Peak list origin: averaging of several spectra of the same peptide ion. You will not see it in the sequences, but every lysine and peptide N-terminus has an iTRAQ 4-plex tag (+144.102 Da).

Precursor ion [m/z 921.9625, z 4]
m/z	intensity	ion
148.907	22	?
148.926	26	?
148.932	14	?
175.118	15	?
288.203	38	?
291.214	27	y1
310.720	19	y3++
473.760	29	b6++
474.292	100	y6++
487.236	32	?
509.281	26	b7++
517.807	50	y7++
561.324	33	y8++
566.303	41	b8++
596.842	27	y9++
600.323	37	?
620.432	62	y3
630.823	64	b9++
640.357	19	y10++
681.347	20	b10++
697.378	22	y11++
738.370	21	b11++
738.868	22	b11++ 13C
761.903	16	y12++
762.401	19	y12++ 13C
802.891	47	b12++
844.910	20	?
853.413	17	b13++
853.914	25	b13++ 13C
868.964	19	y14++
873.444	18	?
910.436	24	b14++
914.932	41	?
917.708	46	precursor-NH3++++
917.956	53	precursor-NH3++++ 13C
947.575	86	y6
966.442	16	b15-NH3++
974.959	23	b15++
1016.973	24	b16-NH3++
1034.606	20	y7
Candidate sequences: {"TNEANKANETNETNETIENSASSPTEGKK": "99%"}
Modifications: only the fixed ones
Theoretical neutral mass: 3683.8209 Da
Intensity explained: 79%
Order not shown by the fragments: T1-K6, T16-I17, P24-E26, G27-K28

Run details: The sample comes from Plasmodium falciparum. Fragmentation: HCD.